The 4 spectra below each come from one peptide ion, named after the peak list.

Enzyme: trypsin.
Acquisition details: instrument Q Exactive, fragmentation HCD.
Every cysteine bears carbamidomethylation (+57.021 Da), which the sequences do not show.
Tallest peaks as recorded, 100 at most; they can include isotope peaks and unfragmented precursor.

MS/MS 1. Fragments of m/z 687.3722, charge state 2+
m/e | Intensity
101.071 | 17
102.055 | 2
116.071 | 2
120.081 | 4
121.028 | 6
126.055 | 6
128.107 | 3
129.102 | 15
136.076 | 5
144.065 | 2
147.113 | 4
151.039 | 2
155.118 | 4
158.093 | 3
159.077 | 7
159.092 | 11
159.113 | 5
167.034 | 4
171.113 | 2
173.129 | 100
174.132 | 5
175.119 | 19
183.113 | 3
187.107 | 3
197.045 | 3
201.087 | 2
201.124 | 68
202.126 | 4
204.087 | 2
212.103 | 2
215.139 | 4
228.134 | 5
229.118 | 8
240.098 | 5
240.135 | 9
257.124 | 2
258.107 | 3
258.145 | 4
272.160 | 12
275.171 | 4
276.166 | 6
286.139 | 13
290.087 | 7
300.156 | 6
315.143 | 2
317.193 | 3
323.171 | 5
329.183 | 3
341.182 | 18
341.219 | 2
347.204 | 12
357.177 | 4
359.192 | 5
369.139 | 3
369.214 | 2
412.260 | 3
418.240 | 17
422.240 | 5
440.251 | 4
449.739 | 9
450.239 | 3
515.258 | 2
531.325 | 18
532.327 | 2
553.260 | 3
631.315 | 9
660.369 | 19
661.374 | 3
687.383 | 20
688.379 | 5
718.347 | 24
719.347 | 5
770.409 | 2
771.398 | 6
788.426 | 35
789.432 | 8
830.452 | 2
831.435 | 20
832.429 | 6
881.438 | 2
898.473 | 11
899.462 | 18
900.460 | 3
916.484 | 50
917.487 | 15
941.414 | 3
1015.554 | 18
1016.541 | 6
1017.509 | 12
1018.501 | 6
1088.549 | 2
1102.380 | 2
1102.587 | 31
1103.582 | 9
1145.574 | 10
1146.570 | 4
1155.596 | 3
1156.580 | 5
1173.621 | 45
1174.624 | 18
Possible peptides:
#1 TVASVQQELAATR 0.99
Error: -0.9 ppm
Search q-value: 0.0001
Precursor neutral mass: 1372.730 Da
Peak identities: 101.071 [Q immonium], 102.055 [E immonium], 158.093 [y1-NH3], 159.077 [AS internal], 159.113 [SV-CO internal], 171.113 [VA internal], 173.129 [a2], 174.132 [a2 13C], 175.119 [y1], 183.113 [b2-H2O], 187.107 [SV internal], 201.124 [b2], 202.126 [b2 13C], 228.134 [VQ internal], 240.098 [QE-H2O internal], 240.135 [VAS-H2O internal], 257.124 [QQ internal], 258.107 [QE internal], 258.145 [VAS internal], 272.160 [b3], 276.166 [y2], 341.182 [b4-H2O], 347.204 [y3], 359.192 [b4], 418.240 [y4], 440.251 [b5-H2O], 449.739 [y8-H2O(2+)], 450.239 [y8-H2O(2+) 13C], 531.325 [y5], 532.327 [y5 13C], 660.369 [y6], 661.374 [y6 13C], 770.409 [y7-H2O], 771.398 [y7-NH3], 788.426 [y7], 789.432 [y7 13C], 898.473 [y8-H2O], 899.462 [y8-NH3], 900.460 [y8-NH3 13C], 916.484 [y8], 917.487 [y8 13C], 1015.554 [y9], 1102.587 [y10], 1103.582 [y10 13C], 1173.621 [y11], 1174.624 [y11 13C]

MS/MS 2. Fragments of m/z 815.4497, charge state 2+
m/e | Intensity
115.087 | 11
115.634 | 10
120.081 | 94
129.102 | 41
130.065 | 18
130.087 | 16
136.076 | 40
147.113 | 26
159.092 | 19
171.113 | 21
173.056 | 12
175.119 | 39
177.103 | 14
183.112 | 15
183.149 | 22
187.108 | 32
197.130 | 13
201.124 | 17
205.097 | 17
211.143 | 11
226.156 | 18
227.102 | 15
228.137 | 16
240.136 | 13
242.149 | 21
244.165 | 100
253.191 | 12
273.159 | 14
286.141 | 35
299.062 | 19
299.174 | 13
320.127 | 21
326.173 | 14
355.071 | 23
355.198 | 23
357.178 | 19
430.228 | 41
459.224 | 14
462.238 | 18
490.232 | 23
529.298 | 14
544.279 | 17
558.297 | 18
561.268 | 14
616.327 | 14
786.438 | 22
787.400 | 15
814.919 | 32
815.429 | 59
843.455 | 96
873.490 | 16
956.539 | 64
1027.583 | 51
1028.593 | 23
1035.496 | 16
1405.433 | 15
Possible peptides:
#1 IGFDGLAIGGLSVGEPK 0.99
Error: +4.6 ppm
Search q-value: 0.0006
Precursor neutral mass: 1628.885 Da
Peak identities: 120.081 [F immonium], 129.102 [y1-H2O], 130.087 [y1-NH3], 147.113 [y1], 171.113 [b2], 173.056 [DG internal], 177.103 [GF-CO internal], 183.112 [LS-H2O internal], 187.108 [SV internal], 201.124 [LS internal], 205.097 [GF internal], 226.156 [y2-H2O], 227.102 [EP internal], 228.137 [IGG internal], 242.149 [GLA internal], 244.165 [y2], 286.141 [DGL internal], 355.198 [y3-H2O], 357.178 [DGLA internal], 430.228 [y4], 462.238 [a5], 490.232 [b5], 529.298 [y5], 616.327 [y6], 786.438 [y8], 843.455 [y9], 956.539 [y10], 1027.583 [y11], 1028.593 [y11 13C]

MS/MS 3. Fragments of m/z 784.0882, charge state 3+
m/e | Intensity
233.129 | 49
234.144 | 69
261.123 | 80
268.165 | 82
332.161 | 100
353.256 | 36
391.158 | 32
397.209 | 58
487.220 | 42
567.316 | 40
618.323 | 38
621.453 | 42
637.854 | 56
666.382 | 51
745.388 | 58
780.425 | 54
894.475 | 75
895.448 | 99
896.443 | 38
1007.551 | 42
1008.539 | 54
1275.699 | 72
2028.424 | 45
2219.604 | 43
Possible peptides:
#1 AAAGFDLVPYAPGIINNVGLYSK 0.90
Error: +2.5 ppm
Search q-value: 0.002
Precursor neutral mass: 2349.243 Da
Peak identities: 234.144 [y2], 268.165 [PGI internal], 332.161 [PYA internal], 397.209 [y3], 567.316 [y5], 637.854 [y12(2+)], 666.382 [y6], 745.388 [b8], 780.425 [y7], 894.475 [y8], 1007.551 [y9]

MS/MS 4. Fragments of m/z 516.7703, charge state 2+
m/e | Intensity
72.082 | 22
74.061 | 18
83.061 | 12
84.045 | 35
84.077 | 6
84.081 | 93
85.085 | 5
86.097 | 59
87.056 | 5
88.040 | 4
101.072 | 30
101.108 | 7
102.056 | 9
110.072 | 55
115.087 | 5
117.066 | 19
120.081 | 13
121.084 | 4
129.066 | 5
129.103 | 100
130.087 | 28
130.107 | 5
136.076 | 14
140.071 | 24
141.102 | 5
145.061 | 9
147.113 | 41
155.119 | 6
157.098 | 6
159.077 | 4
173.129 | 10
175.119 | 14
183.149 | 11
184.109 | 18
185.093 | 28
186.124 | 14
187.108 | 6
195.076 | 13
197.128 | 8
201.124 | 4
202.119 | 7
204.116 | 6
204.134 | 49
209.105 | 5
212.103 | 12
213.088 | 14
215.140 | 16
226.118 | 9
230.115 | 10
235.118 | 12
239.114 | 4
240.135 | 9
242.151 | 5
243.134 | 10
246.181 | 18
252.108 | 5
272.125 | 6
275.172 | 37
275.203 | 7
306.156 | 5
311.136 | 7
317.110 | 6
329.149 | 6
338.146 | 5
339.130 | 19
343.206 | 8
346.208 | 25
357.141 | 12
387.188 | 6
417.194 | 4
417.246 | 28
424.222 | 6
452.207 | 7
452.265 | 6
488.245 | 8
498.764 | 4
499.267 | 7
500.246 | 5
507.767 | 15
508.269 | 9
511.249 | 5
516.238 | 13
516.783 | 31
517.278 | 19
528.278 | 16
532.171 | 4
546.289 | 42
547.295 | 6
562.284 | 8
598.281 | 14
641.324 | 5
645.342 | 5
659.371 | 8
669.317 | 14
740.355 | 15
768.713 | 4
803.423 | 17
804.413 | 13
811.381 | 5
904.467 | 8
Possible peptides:
#1 QTGSIEAAAGK 0.99
Error: +1.3 ppm
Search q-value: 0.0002
Precursor neutral mass: 1031.526 Da
Peak identities: 74.061 [T immonium], 84.045 [E-H2O immonium], 84.081 [K-NH3 immonium], 85.085 [K-NH3 immonium 13C], 86.097 [L/I immonium], 101.072 [a1], 101.108 [K immonium], 102.056 [E immonium], 129.103 [y1-H2O], 130.087 [y1-NH3], 130.107 [y1-H2O 13C], 147.113 [y1], 186.124 [y2-H2O], 187.108 [y2-NH3], 202.119 [a2], 204.134 [y2], 212.103 [b2-H2O], 213.088 [b2-NH3], 230.115 [b2], 272.125 [EAA internal], 275.172 [y3], 346.208 [y4], 357.141 [b4-NH3], 387.188 [GSIE internal], 417.246 [y5], 507.767 [p-H2O(2+)], 508.269 [p-H2O(2+) 13C], 528.278 [y6-H2O], 546.289 [y6], 547.295 [y6 13C], 598.281 [b6-H2O], 659.371 [y7], 669.317 [b7-H2O], 740.355 [b8-H2O], 803.423 [y9], 904.467 [y10]